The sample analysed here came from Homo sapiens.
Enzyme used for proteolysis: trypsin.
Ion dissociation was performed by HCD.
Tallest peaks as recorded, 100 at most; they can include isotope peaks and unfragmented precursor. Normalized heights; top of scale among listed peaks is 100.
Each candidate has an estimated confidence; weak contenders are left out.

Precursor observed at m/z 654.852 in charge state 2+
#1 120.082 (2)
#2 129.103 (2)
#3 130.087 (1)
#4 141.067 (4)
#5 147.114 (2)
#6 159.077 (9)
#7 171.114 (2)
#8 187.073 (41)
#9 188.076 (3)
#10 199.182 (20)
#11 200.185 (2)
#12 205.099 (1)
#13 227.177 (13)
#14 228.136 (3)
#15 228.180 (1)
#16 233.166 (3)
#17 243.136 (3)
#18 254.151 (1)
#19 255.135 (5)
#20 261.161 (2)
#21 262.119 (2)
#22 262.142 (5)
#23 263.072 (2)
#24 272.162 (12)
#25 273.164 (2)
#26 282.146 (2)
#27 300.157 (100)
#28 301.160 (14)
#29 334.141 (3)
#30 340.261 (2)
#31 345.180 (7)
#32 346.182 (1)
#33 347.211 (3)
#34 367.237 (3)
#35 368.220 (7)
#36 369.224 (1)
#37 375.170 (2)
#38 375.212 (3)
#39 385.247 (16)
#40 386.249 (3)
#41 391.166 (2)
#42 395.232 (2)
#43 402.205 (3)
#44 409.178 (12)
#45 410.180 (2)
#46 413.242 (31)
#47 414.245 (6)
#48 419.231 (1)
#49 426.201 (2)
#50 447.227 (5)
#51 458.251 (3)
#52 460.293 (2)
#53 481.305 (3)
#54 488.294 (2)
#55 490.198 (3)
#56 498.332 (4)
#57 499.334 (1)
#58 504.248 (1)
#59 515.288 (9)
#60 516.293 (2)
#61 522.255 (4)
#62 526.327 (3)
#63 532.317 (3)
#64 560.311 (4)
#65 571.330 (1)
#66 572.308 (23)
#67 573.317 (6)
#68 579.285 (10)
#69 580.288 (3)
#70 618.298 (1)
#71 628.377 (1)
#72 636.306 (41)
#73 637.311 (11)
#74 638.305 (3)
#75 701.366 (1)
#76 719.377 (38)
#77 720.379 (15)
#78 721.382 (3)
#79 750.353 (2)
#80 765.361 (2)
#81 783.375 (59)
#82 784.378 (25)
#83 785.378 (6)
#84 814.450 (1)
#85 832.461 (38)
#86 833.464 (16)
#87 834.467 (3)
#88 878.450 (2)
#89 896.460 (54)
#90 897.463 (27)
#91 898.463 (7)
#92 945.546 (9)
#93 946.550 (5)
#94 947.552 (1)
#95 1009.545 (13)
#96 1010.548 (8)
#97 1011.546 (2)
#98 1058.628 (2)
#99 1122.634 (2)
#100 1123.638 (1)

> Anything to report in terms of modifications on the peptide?
Yes, the peptide is modified: oxidation on M10.

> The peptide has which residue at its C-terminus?
Lysine, written K.

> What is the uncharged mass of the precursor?
1307.689 Da, i.e. (m/z − 1.00728) × 2.

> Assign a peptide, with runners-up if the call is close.
GELIIFGGLM(+15.99)DK (confidence 0.99)

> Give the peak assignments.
{"300.157": "b3", "783.375": "y7", "896.460": "y8", "187.073": "b2", "636.306": "y6", "832.461": "y8-64", "719.377": "y7-64", "413.242": "b4", "897.463": "y8 13C", "784.378": "y7 13C", "572.308": "y6-64", "199.182": "internal-LI-28", "833.464": "y8-64 13C", "385.247": "a4", "720.379": "y7-64 13C", "301.160": "b3 13C", "227.177": "internal-LI", "1009.545": "y9", "409.178": "y3", "272.162": "a3", "637.311": "y6 13C", "579.285": "y5", "515.288": "y5-64", "159.077": "a2", "945.546": "y9-64", "1010.548": "y9 13C", "898.463": "y8 13C2", "345.180": "y3-64", "785.378": "y7 13C2", "573.317": "y6-64 13C", "414.245": "b4 13C", "262.142": "y2", "946.550": "y9-64 13C", "498.332": "a5", "386.249": "a4 13C", "580.288": "y5 13C", "243.136": "internal-EL", "526.327": "b5", "188.076": "b2 13C", "834.467": "y8-64 13C2", "721.382": "y7-64 13C2", "233.166": "internal-IF-28", "228.136": "internal-GGL", "516.293": "y5-64 13C", "147.114": "y1", "410.180": "y3 13C", "120.082": "imm. F", "340.261": "internal-LII", "200.185": "internal-LI-28 13C", "1011.546": "y9 13C2", "1122.634": "y10", "261.161": "internal-IF", "263.072": "internal-M(+15.99)D", "391.166": "y3-18", "765.361": "y7-18", "129.103": "y1-18", "171.114": "internal-GL", "262.119": "internal-FGG", "273.164": "a3 13C", "282.146": "b3-18", "375.170": "internal-GGLM(+15.99)", "1058.628": "y10-64", "395.232": "b4-18", "878.450": "y8-18", "228.180": "internal-LI 13C", "504.248": "y4-18", "205.099": "internal-FG", "947.552": "y9-64 13C2", "1123.638": "y10 13C", "618.298": "y6-18", "346.182": "y3-64 13C", "499.334": "a5 13C", "130.087": "y1-17"}

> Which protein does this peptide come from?
F-box only protein 42 (FBXO42, Q6P3S6), residues 686 to 697.

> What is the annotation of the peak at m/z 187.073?
The ion b2 gives the peak at m/z 187.073; it corresponds to the first 2 residues (GE), charge 1+.

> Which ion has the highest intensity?
What appears at m/z 300.157 is b3, namely the first 3 residues (GEL), charge 1+.

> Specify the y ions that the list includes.
y1, y2, y3, y5, y6, y7, y8, y9 and y10.